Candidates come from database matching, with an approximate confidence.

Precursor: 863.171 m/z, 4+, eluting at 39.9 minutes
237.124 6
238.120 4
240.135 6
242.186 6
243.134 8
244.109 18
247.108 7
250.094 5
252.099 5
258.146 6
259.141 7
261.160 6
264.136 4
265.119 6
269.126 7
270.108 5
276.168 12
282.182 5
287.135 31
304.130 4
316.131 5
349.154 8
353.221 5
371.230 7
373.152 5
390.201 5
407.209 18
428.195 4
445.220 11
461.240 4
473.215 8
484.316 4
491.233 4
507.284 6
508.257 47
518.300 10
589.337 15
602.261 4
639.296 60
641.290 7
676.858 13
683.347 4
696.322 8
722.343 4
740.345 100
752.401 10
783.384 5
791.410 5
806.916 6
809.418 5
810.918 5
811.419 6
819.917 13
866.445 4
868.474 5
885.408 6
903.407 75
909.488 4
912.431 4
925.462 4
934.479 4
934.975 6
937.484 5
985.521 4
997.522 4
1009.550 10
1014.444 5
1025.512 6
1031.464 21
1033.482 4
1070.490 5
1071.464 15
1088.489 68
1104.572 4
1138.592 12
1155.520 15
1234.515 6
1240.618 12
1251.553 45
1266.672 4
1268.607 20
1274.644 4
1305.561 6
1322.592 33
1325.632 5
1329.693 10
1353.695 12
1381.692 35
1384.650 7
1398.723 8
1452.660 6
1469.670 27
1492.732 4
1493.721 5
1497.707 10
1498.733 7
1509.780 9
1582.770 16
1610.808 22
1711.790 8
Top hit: TQGWETSFRYQIIKELFAYGQYTMTMTR
Confidence: almost certain, 99%
PTMs: none | Bonds covered: 19 of 27 | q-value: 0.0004 | Organism: Nitrospira moscoviensis | Precursor neutral mass: 3448.655 Da
Peaks accounted for:
276.17	y(2)
407.21	y(3)
508.26	y(4)
639.30	y(5)
740.35	y(6)
903.41	y(7)
1031.46	y(8)
1088.49	y(9)
1251.55	y(10)
1322.59	y(11)
1469.67	y(12)
1711.79	y(14)
287.14	b(3)
473.22	b(4)
602.26	b(5)
1384.65	b(11)
1497.71	b(12)
1610.81	b(13)
934.48	b(15)^2
491.23	y(4)-NH3
722.34	y(6)-H2O
885.41	y(7)-H2O
1014.44	y(8)-NH3
1070.49	y(9)-H2O
1071.46	y(9)-NH3
1234.52	y(10)-NH3
1305.56	y(11)-NH3
269.13	b(3)-H2O
270.11	b(3)-NH3
925.46	b(15)-H2O^2
259.14	a(3)
445.22	a(4)
237.12	internal-YT-CO
240.14	internal-KE-H2O
242.19	internal-IK
243.13	internal-EL
244.11	internal-GW
247.11	internal-YT-H2O
258.15	internal-KE
261.16	internal-LF
265.12	internal-YT
316.13	internal-WE
349.15	internal-YGQ
353.22	internal-IKE-H2O
371.23	internal-IKE
373.15	internal-GWE
390.20	internal-ELF
461.24	internal-ELFA
484.32	internal-IIKE
518.30	internal-YQII
934.98	b(15)^2 isotope

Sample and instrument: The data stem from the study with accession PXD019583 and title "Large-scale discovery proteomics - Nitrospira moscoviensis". Organism(s): Nitrospira moscoviensis. Sample details: strain: M-1; genome: NZ_CP011801.1; material: cells; medium: NOB mineral salts medium with nitrite; setting: membrane bioreactor, steady state; extract: membrane protein fraction (DDM solubilised). Digestion enzyme: trypsin. Spectra from Q Exactive.